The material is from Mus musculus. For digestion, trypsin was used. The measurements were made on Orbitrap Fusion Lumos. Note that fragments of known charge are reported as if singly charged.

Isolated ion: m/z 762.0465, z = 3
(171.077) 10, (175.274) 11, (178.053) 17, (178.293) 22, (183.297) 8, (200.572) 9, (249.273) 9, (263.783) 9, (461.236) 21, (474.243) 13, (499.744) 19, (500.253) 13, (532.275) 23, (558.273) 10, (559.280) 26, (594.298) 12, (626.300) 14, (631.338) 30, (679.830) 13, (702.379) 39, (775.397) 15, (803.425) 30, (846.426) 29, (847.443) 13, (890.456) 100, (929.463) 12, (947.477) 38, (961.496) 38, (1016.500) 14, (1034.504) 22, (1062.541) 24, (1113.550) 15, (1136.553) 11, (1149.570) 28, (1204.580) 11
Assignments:
461.236: y4
532.275: y5
631.338: y6
702.379: y7
803.425: y8
890.456: y9
961.496: y10
1062.541: y11
1149.570: y12
775.397: b8
846.426: b9
947.477: b10
474.243: b10++
1034.504: b11
929.463: b10-H2O
1016.500: b11-H2O
559.280: b12-H2O++
1204.580: b13-H2O
Peptide call: KGTTTNATATSTSTASTAVADAQK (99%)
PTMs: none | Formula: C91H158N28O40 | Calculated mass: 2283.1190 Da | Error: -0.6 ppm | Intensity explained: 70% | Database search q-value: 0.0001 | Protein match: SAP30-binding protein (Sap30bp, Q02614) | Residues: 229-252 | Neutral mass: 2283.118 Da | Stretches of unproven order: K1-T8, D21-K24